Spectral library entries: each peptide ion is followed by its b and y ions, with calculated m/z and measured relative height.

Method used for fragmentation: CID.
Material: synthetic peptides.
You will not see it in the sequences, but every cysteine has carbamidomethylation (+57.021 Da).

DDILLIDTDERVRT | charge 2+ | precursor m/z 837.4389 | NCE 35
344.1452 0.08 = b(3)
438.7303 0.04 = y(7)(2+)
457.2293 0.07 = b(4)
496.2438 0.06 = y(8)(2+)
552.7858 0.03 = y(9)(2+)
570.3134 0.04 = b(5)
609.3279 0.03 = y(10)(2+)
650.3250 0.02 = b(11)(2+)
660.3787 0.01 = y(5)
665.8699 0.09 = y(11)(2+)
699.8592 0.02 = b(12)(2+)
722.4119 1.00 = y(12)(2+)
775.4057 0.01 = y(6)
779.9254 0.60 = y(13)(2+)
798.4244 0.02 = b(7)
1104.5643 0.02 = y(9)

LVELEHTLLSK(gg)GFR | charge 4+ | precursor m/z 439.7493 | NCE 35
175.1190 0.01 = y(1)
213.1598 0.15 = b(2)
311.1770 0.04 = y(4)(2+)
322.1874 0.03 = y(2)
342.2024 0.01 = b(3)
354.6930 0.11 = y(5)(2+)
379.2088 0.17 = y(3)
411.7214 0.25 = b(7)(2+)
468.2635 0.01 = b(8)(2+)
472.2649 0.06 = y(11)(3+)
515.2791 1.00 = y(12)(3+)
518.3009 0.01 = y(8)(2+)
524.8055 0.02 = b(9)(2+)
548.3019 0.58 = y(13)(3+)
584.3290 0.01 = b(5)
586.8304 0.02 = y(9)(2+)
621.3467 0.02 = y(4)
651.3517 0.05 = y(10)(2+)
708.3787 0.10 = y(5)
821.4628 0.01 = y(6)
935.5197 0.01 = b(8)

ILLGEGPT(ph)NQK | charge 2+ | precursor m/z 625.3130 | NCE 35
227.1754 0.27 = b(2)
275.1714 0.04 = y(2)
340.2595 0.12 = b(3)
389.2143 0.13 = y(3)
397.2809 0.03 = b(4)
427.1762 0.02 = y(7)(2+)
455.6870 0.04 = y(8)(2+)
512.2289 1.00 = y(9)(2+)
526.3235 0.22 = b(5)
568.7710 0.15 = y(10)(2+)
570.2283 0.03 = y(4)
583.3450 0.09 = b(6)
667.2811 0.13 = y(5)
680.3978 0.01 = b(7)
724.3026 0.50 = y(6)
853.3452 0.04 = y(7)
861.4117 0.05 = b(8)
910.3666 0.73 = y(8)
975.4547 0.03 = b(9)
1023.4507 0.42 = y(9)
1103.5133 0.03 = b(10)

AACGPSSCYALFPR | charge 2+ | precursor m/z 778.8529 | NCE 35
272.1717 0.25 = y(2)
303.1122 0.05 = b(3)
360.1336 0.04 = b(4)
419.2401 0.58 = y(3)
532.3242 0.15 = y(4)
544.2184 0.03 = b(6)
599.2897 0.08 = y(10)(2+)
603.3613 0.13 = y(5)
627.8004 0.10 = y(11)(2+)
631.2504 0.04 = b(7)
707.8157 1.00 = y(12)(2+)
743.3343 0.05 = y(13)(2+)
766.4246 0.09 = y(6)
791.2811 0.01 = b(8)
926.4553 0.17 = y(7)
954.3444 0.06 = b(9)
1013.4873 0.13 = y(8)
1025.3815 0.10 = b(10)
1100.5193 0.04 = y(9)
1138.4656 0.57 = b(11)
1197.5721 0.34 = y(10)
1254.5936 0.32 = y(11)
1285.5341 0.43 = b(12)
1382.5868 0.02 = b(13)

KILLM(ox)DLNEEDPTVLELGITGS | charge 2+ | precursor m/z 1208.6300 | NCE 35
434.2245 0.05 = y(5)
468.3544 0.04 = b(4)
547.3086 0.15 = y(6)
615.3898 0.05 = b(5)
676.3512 0.15 = y(7)
714.3580 0.04 = b(12)(2+)
730.4167 0.10 = b(6)
764.8818 0.02 = b(13)(2+)
789.4352 0.32 = y(8)
814.4160 0.06 = b(14)(2+)
843.5009 0.15 = b(7)
870.9581 0.09 = b(15)(2+)
888.5037 0.05 = y(9)
935.4794 0.23 = b(16)(2+)
957.5438 0.14 = b(8)
989.5513 0.10 = y(10)
992.0214 0.23 = b(17)(2+)
1020.5321 0.62 = b(18)(2+)
1077.0741 0.60 = b(19)(2+)
1086.5863 0.69 = b(9)
1127.5980 0.59 = b(20)(2+)
1156.1088 0.30 = b(21)(2+)
1215.6289 0.09 = b(10)
1330.6559 1.00 = b(11)
1427.7086 0.02 = b(12)
1459.7162 0.06 = y(14)
1528.7563 0.09 = b(13)
1573.7592 0.10 = y(15)
1627.8247 0.80 = b(14)
1686.8433 0.05 = y(16)
1740.9088 0.40 = b(15)
1801.8702 0.04 = y(17)
1869.9514 0.25 = b(16)
1948.9056 0.01 = y(18)
1983.0355 0.20 = b(17)

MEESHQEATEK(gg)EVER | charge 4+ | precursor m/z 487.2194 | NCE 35
175.1190 0.03 = y(1)
261.0904 0.10 = b(2)
304.1616 0.09 = y(2)
307.6156 0.02 = b(5)(2+)
359.1841 0.02 = y(8)(3+)
371.6449 0.01 = b(6)(2+)
387.7089 0.15 = y(5)(2+)
390.1329 0.02 = b(3)
403.2299 0.21 = y(3)
436.1662 0.03 = b(7)(2+)
444.8845 0.04 = y(10)(3+)
452.2302 0.04 = y(6)(2+)
471.6847 0.01 = b(8)(2+)
472.2016 0.14 = b(11)(3+)
477.1650 0.01 = b(4)
490.5708 0.02 = y(11)(3+)
502.7540 0.03 = y(7)(2+)
515.2158 0.06 = b(12)(3+)
519.5815 0.17 = y(12)(3+)
522.2086 0.02 = b(9)(2+)
532.2725 0.22 = y(4)
538.2725 0.06 = y(8)(2+)
548.2386 0.04 = b(13)(3+)
562.5957 0.68 = y(13)(3+)
586.7299 0.13 = b(10)(2+)
591.2528 0.02 = b(14)(3+)
602.7938 0.03 = y(9)(2+)
605.6099 1.00 = y(14)(3+)
614.2239 0.03 = b(5)
666.8231 0.02 = y(10)(2+)
735.3526 0.01 = y(11)(2+)
774.4105 0.02 = y(5)
778.8686 0.02 = y(12)(2+)
942.3622 0.01 = b(8)

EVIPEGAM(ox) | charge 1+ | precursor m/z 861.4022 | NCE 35
294.1118 0.02 = y(3)
520.2072 1.00 = y(5)
568.2977 0.01 = b(5)
625.3192 0.01 = b(6)
633.2913 0.08 = y(6)
696.3563 0.10 = b(7)

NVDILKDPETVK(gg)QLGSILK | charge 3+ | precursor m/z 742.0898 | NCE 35
214.1186 0.03 = b(2)
260.1969 0.05 = y(2)
329.1456 0.12 = b(3)
342.2080 0.03 = b(6)(2+)
373.2809 0.03 = y(3)
442.2296 0.11 = b(4)
460.3130 0.10 = y(4)
500.8111 0.22 = y(8)(2+)
517.3344 0.26 = y(5)
550.3453 0.11 = y(9)(2+)
555.3137 0.13 = b(5)
563.2930 0.02 = b(10)(2+)
600.8691 0.15 = y(10)(2+)
612.8271 0.04 = b(11)(2+)
630.4185 0.19 = y(6)
665.3904 0.03 = y(11)(2+)
683.4086 0.05 = b(6)
713.9169 1.00 = y(12)(2+)
733.8961 0.03 = b(12)(2+)
758.4771 0.19 = y(7)
771.4303 0.12 = y(13)(2+)
797.9254 0.04 = b(13)(2+)
798.4356 0.73 = b(7)
835.4778 0.29 = y(14)(2+)
854.4674 0.12 = b(14)(2+)
882.9781 0.07 = b(15)(2+)
892.0198 0.51 = y(15)(2+)
895.4883 0.02 = b(8)
926.4942 0.10 = b(16)(2+)
948.5618 0.26 = y(16)(2+)
983.0362 0.06 = b(17)(2+)
1000.6149 0.20 = y(8)
1006.0753 0.50 = y(17)(2+)
1024.5310 0.09 = b(9)
1039.5782 0.16 = b(18)(2+)
1055.6095 0.03 = y(18)(2+)
1099.6833 0.03 = y(9)
1125.5786 0.07 = b(10)
1200.7311 0.03 = y(10)
1224.6471 0.16 = b(11)
1426.8264 0.05 = y(12)
1541.8534 0.01 = y(13)

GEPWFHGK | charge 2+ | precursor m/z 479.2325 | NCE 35
187.0713 0.03 = b(2)
284.1241 0.01 = b(3)
377.6690 0.05 = b(6)(2+)
386.2005 1.00 = y(6)(2+)
470.2034 0.07 = b(4)
488.2616 0.02 = y(4)
674.3409 0.02 = y(5)
754.3307 0.01 = b(6)
771.3937 0.17 = y(6)

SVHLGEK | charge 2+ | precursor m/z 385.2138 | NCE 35
147.1128 0.10 = y(1)
187.1077 0.13 = b(2)
223.6341 0.10 = y(4)(2+)
276.1554 0.25 = y(2)
292.1635 1.00 = y(5)(2+)
324.1666 0.14 = b(3)
333.1768 0.15 = y(3)
341.6978 0.07 = y(6)(2+)
437.2507 0.12 = b(4)
446.2609 0.25 = y(4)
494.2722 0.13 = b(5)
583.3198 0.77 = y(5)
623.3148 0.15 = b(6)

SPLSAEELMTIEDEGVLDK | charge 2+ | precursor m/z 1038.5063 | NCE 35
298.1761 0.01 = b(3)
375.2238 0.11 = y(3)
385.2082 0.02 = b(4)
456.2453 0.03 = b(5)
474.2922 0.03 = y(4)
531.3137 0.13 = y(5)
585.2878 0.07 = b(6)
625.3027 0.01 = y(11)(2+)
660.3563 0.16 = y(6)
714.3304 0.17 = b(7)
775.3832 0.29 = y(7)
810.8873 0.03 = y(14)(2+)
827.4146 0.34 = b(8)
846.4058 0.01 = y(15)(2+)
889.9219 0.02 = y(16)(2+)
904.4258 0.91 = y(8)
946.4639 0.03 = y(17)(2+)
958.4550 0.36 = b(9)
994.9903 0.04 = y(18)(2+)
1017.5099 0.44 = y(9)
1059.5027 0.08 = b(10)
1118.5576 1.00 = y(10)
1172.5868 0.10 = b(11)
1249.5980 0.91 = y(11)
1301.6294 0.09 = b(12)
1362.6821 0.41 = y(12)
1416.6562 0.06 = b(13)
1491.7247 0.25 = y(13)
1545.6989 0.05 = b(14)
1602.7203 0.05 = b(15)
1620.7673 0.18 = y(14)
1691.8044 0.10 = y(15)
1701.7888 0.15 = b(16)
1778.8364 0.09 = y(16)
1814.8728 0.05 = b(17)
1929.8998 0.04 = b(18)